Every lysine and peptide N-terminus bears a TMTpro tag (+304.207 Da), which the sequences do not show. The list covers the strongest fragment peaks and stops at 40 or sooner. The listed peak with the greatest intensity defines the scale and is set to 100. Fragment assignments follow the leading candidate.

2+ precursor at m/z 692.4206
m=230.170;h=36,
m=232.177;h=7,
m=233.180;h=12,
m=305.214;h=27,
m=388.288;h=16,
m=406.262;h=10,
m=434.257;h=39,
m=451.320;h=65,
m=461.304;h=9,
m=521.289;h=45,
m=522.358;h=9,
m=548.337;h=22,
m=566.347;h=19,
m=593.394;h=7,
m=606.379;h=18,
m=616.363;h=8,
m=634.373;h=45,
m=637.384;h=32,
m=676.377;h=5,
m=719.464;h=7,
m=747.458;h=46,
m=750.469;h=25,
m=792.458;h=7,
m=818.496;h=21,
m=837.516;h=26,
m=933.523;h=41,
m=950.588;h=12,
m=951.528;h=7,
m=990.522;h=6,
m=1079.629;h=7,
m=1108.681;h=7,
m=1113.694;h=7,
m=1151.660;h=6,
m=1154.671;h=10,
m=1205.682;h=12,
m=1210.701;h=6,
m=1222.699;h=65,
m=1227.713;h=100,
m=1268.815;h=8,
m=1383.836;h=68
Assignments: 305.214 whole tag | 406.262 a1 | 434.257 b1 | 451.320 y1 | 521.289 b2 | 548.337 y2-18 | 566.347 y2 | 606.379 a3 | 616.363 b3-18 | 634.373 b3 | 637.384 y3 | 719.464 a4 | 747.458 b4 | 750.469 y4 | 818.496 b5 | 933.523 b6 | 950.588 y6 | 1383.836 p
Peptide call: ESLIADK, 70% or ESILADK, 30%
These differ only by I and L, which have the same mass.

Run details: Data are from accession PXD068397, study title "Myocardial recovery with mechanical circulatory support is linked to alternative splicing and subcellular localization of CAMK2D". The sample is from Homo sapiens. Proteolysis: trypsin. Data acquired on Q Exactive HF-X. These are deconvoluted peaks, so an ion of higher charge, the precursor included, can appear at its 1+ m/z.